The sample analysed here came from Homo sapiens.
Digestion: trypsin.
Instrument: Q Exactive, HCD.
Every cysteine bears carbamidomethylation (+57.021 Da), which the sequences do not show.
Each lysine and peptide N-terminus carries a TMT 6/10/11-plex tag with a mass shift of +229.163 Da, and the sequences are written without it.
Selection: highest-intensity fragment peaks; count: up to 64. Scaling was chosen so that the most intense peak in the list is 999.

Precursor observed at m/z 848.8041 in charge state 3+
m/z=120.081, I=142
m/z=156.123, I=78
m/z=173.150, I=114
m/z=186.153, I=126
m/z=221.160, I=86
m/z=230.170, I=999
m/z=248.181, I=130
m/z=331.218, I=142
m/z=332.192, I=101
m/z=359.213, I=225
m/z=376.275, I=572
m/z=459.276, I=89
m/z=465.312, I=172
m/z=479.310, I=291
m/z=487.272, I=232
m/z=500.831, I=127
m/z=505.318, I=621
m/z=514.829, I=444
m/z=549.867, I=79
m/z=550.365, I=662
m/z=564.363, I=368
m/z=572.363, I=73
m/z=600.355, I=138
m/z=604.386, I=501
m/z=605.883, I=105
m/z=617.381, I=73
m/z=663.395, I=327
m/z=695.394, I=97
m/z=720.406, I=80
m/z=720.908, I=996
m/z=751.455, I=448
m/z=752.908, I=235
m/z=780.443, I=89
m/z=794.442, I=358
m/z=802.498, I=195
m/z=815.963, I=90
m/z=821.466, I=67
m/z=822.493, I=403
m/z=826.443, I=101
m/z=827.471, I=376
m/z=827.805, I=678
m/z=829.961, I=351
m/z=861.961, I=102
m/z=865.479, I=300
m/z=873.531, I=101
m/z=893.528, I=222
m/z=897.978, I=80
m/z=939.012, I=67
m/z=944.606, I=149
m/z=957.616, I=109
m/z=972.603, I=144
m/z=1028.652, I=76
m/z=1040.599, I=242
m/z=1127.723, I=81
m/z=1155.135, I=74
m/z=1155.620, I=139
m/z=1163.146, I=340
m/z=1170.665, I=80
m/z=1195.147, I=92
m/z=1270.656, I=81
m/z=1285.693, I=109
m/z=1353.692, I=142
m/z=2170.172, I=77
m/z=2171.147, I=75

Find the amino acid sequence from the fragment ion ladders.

Precursor m/z = 848.8041, charge = 3+, neutral mass = 2543.390 Da.

y fragments, read from the C-terminus, starting with one water and one proton (19.018):
y1 376.275: +357.257 = K(+229.16)
y2 505.318: +129.043 = E
y3 604.386: +99.068 = V
y4 751.455: +147.069 = F
y5 822.493: +71.038 = A
y6 893.528: +71.035 = A
y7 1040.599: +147.071 = F
y8 1155.620: +115.021 = D
y9 1270.656: +115.036 = D
Step from the final y ion to the whole peptide (MH+): 1273.74 = a gap (residues unknown)

b ladder from the N-terminus, baseline proton = 1.007:
b1 359.213: +358.206 = E with the terminal +229.16
b2 487.272: +128.059 = Q
b3 600.355: +113.083 = L/I
b4 957.616: +357.261 = K(+229.16)
b5 1028.652: +71.036 = A
b6 1127.723: +99.071 = V

Joining the ladders at b 1127.723 and y 1270.656: 147.03 = M(+15.99)

The matched peptide is EQLKAVM(+15.99)DDFAAFVEK, calculated mass 2543.391 Da. Caveat: nothing in these steps tells L from I.

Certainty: 0.99
Peak annotations:
376.28 y1+
505.32 y2+
604.39 y3+
751.46 y4+
822.49 y5+
893.53 y6+
1040.60 y7+
1155.62 y8+
1270.66 y9+
359.21 b1+
487.27 b2+
600.36 b3+
957.62 b4+
479.31 b4++
1028.65 b5+
514.83 b5++
1127.72 b6+
564.36 b6++
695.39 b8++
752.91 b9++
826.44 b10++
861.96 b11++
1353.69 y10-CH4SO+
331.22 a1+
459.28 a2+
572.36 a3+
827.47 precursor-CH4SO+++
120.08 imm F
230.17 whole tag
827.81 precursor-CH4SO+++ M+1